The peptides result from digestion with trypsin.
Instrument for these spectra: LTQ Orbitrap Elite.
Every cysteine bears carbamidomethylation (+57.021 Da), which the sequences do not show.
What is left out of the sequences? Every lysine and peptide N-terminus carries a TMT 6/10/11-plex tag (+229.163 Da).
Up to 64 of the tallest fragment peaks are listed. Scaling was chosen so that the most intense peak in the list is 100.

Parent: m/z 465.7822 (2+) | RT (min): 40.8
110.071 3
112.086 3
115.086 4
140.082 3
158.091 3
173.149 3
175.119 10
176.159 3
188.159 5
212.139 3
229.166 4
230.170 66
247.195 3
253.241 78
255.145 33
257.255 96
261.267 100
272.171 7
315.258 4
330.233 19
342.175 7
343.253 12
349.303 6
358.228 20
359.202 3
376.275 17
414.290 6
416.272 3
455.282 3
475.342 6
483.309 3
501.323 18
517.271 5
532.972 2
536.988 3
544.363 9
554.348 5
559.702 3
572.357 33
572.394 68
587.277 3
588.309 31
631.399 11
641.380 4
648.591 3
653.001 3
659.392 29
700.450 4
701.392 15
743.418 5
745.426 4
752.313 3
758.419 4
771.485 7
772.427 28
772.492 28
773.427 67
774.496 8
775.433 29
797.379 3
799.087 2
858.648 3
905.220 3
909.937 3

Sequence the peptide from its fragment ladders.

Precursor at m/z 465.7822 and 2+, hence neutral mass 929.550 Da.

y ions: C-terminus first, starting mass water plus a proton (19.018):
y1 175.119: +156.101 = R
y2 272.171: +97.052 = P
y3 359.202: +87.031 = S
y5 517.271: +158.069 = a gap, perhaps A + S, or G + T
y6 588.309: +71.038 = A
Between the last y ion and the whole peptide (MH+): 342.25 = L/I with the terminal +229.16

With a proton (1.007) as the starting point, the b ladder from the N-terminus reads:
b1 343.253: +342.246 = L/I with the terminal +229.16
b2 414.290: +71.037 = A
b3 501.323: +87.033 = S
b4 572.357: +71.034 = A
b5 659.392: +87.035 = S
Beyond the last b ion, up to the whole peptide (MH+, less water): 253.15 = a gap, perhaps P + R

The peptide assignment is IASASPR, for which the calculated mass is 929.550 Da. Note that the steps do not separate L from I.

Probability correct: 99%
Ions assigned: 112.09 is imm(R-NH3), 158.09 is y1-NH3, 175.12 is y1, 230.17 is tag ion, 255.15 is y2-NH3, 272.17 is y2, 315.26 is a1, 342.18 is y3-NH3, 343.25 is b1, 359.20 is y3, 414.29 is b2, 483.31 is b3-H2O, 501.32 is b3, 517.27 is y5, 544.36 is a4, 554.35 is b4-H2O, 572.36 is b4, 588.31 is y6, 631.40 is a5, 641.38 is b5-H2O, 659.39 is b5